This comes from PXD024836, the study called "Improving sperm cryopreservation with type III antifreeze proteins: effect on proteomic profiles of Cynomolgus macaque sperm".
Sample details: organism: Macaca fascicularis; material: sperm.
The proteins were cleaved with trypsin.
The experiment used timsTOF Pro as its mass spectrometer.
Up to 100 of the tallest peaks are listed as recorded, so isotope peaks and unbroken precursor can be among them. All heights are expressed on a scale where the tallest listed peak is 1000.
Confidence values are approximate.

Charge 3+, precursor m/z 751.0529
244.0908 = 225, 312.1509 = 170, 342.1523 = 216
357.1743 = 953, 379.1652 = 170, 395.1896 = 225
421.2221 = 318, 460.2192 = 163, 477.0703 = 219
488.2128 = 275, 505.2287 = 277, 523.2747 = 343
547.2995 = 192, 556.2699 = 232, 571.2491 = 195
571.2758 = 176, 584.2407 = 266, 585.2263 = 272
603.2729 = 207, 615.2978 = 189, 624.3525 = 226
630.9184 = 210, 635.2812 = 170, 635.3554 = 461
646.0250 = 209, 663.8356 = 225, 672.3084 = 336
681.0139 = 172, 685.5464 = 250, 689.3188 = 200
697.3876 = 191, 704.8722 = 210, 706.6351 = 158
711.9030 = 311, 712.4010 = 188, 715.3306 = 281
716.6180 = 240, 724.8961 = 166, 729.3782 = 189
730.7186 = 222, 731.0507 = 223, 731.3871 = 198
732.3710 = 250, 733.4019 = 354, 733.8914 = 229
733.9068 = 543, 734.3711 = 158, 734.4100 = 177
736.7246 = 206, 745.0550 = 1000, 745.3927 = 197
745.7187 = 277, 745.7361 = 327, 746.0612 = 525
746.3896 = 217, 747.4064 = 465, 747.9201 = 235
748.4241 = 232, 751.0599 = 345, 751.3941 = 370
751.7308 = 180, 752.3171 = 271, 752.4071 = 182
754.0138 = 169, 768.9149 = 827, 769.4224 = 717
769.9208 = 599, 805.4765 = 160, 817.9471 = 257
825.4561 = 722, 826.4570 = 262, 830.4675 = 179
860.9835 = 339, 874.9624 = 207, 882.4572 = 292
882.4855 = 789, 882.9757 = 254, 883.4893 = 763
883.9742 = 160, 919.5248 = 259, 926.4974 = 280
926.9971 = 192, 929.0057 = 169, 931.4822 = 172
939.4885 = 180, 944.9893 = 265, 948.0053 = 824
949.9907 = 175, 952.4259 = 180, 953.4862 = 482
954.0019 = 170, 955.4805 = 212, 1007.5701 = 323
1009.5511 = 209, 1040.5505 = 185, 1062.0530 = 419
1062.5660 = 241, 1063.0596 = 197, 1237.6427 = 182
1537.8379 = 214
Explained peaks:
b2: 244.09
b3: 357.17
y3: 421.22
a4: 460.22
b4: 488.21
y9++: 547.30
b5-H2O: 584.24
b5-NH3: 585.23
y5: 635.36
b6: 715.33
y13-NH3++: 724.90
y13++: 733.40
y13++ 13C: 733.91
y13++ 13C2: 734.41
parent-H2O+++: 745.06
parent-H2O+++ 13C: 745.39
parent+++: 751.06
parent+++ 13C: 751.39
parent+++ 13C2: 751.73
y14++: 768.91
y14++ 13C: 769.42
y14++ 13C2: 769.92
y15++: 825.46
y16++: 882.49
y7: 919.52
y17-NH3++: 939.49
y17++: 948.01
y19++: 1062.05
Match: QDLMNIAGTTLSSK[Carbamyl]LLTHHK (fairly confident, 85%); or another sequence or form (doubtful, 15%)
Elemental formula: C96H163N29O31S
Intensity explained: 41%
Backbone bonds with an ion: 11 of 19
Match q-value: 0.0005
Measured neutral mass: 2250.137 Da
Stretches of unproven order: G8-L11, K14-L15, L16-T17, H18-K20